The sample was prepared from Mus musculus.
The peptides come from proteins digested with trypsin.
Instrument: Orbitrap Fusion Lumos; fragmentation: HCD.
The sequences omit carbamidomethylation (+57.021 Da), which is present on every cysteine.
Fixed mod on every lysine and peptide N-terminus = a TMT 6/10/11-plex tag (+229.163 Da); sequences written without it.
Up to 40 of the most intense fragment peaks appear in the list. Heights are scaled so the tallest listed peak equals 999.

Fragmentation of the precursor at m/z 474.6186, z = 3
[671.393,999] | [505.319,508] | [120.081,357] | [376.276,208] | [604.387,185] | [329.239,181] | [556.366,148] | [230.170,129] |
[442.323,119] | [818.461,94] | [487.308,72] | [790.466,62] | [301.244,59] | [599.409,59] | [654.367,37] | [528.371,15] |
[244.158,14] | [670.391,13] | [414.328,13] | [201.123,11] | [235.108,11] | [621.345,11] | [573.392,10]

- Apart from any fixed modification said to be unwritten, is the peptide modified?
  Modifications to report: none.

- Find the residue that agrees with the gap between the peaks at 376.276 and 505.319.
  The gap equals 129.043 and corresponds to glutamate (E), which has a residue mass of 129.043.

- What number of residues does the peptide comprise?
  Peptide length = 8 residues.

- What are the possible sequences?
    VINDFVEK - 0.99

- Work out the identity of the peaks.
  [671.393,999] b4 | [505.319,508] y2 | [120.081,357] immonium F | [376.276,208] y1 | [604.387,185] y3 | [329.239,181] b1 | [556.366,148] b3 | [230.170,129] whole tag |
[442.323,119] b2 | [818.461,94] b5 | [487.308,72] y2-H2O | [790.466,62] a5 | [301.244,59] a1 | [599.409,59] ? | [654.367,37] b4-NH3 | [528.371,15] a3 |
[244.158,14] y2-H2O^2 | [670.391,13] ? | [414.328,13] a2 | [201.123,11] ? | [235.108,11] ? | [621.345,11] ? | [573.392,10] ?

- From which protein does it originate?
  Alpha-1-antitrypsin 1-1 (Serpina1a, P07758), residues 174 to 181 (not unique: other genes encoding it, 4).

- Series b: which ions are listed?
  b1, b2, b3, b4 and b5.